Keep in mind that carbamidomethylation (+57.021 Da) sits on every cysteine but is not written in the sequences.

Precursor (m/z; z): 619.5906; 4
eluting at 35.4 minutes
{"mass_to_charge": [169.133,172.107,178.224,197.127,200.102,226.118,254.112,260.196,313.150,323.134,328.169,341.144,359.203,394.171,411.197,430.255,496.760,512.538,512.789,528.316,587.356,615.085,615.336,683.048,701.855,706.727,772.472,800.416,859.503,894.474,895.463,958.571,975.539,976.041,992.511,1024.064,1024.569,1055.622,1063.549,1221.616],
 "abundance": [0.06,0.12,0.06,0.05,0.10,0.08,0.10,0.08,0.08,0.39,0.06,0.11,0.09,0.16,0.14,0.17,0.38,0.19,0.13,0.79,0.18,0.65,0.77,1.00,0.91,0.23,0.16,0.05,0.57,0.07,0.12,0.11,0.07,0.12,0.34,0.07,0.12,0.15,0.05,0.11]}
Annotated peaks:
internal PV-CO 169.133
a2 172.107
internal PV 197.127
b2 200.102
b3-NH3 254.112
y2 260.196
internal PMV 328.169
b4-NH3 341.144
b5-H2O 411.197
y8++ 430.255
y10++ 528.316
y5 587.356
parent-H2O++++ 615.085
parent-NH3++++ 615.336
y19+++ 683.048
b14-H2O++ 701.855
y20+++ 706.727
y7 772.472
y8 859.503
y9 958.571
y18++ 975.539
y18++ iso1 976.041
y19++ 1024.064
y19++ iso1 1024.569
y10 1055.622
Matches: {"QAASAPPLRELGNDPVSGKPMVIK": 0.90}
Mods: none; Precursor mass error: +0.7 ppm; Explained intensity: 75%; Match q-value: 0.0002; Neutral mass: 2474.333 Da; Residues the ladder does not order: Q1-A2, A3-S4, P7-D14, G18-K19, P20-V22, I23-K24

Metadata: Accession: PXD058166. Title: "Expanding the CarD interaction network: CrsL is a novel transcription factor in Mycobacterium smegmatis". The sample derives from Mycolicibacterium smegmatis. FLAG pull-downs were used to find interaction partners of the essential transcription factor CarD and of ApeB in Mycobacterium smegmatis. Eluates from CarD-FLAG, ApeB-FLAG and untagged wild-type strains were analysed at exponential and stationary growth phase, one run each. The sample: material: cells; genotype: CarD-FLAG; treatment: anhydrotetracycline induction; dose: 1 ng/mL anhydrotetracycline; time: exponential phase (6 h); medium: Middlebrook 7H9 with 0.2% glycerol and 0.05% Tween 80; extract: anti-FLAG immunoprecipitation eluate. The digestion used trypsin. The spectra come from Orbitrap Fusion Lumos, and fragmentation was by HCD.